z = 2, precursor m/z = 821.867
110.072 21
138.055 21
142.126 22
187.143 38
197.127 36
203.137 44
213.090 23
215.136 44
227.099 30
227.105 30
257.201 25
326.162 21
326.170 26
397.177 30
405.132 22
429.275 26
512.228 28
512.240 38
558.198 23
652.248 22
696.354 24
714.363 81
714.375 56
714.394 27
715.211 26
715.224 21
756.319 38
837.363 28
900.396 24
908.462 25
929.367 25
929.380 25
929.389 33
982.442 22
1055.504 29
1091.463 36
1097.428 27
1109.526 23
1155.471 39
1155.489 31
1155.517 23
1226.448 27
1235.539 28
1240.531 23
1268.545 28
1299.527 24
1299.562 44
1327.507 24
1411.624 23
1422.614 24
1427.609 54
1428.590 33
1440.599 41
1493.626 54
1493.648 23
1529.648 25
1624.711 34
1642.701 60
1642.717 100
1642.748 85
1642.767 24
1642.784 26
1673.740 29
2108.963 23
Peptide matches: {"LTEDEM[+15.9949]GHPEIGDAI": 0.99}
Modified residues: oxidation on M6
Formula: C68H107N17O28S
Monoisotopic mass: 1641.7192 Da
Observed mass: 1641.719 Da
Residues whose order the peaks leave open: D4-M6, G7-H8, P9-E10, G12-D13
Annotated peaks: {"prec": 1642.717, "y7": 714.363, "b14-H2O": 1493.626, "y2": 203.137, "y12": 1299.562, "b2": 215.136, "b13": 1440.599, "b10": 1155.471, "b14++": 756.319, "a2": 187.143, "b2-H2O": 197.127, "b10-CH4SO": 1091.463, "y13": 1428.590, "b11": 1268.545, "b3-H2O": 326.170, "b8": 929.367, "y9": 908.462, "y14": 1529.648, "y7-H2O": 696.354, "H immonium": 110.072}

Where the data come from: The sample was sourced from Homo sapiens. Sample details: run type: fraction series; strain: IHW09090; material: HLA-homozygous B lymphoblastoid cells; medium: RPMI with 15% fetal bovine serum and sodium pyruvate; extract: HLA-DQ-bound peptides (SPVL3 antibody affinity eluate); fraction: RP-HPLC fraction 21. The peptides were not produced by a protease digestion step. The spectra were recorded on TripleTOF 5600.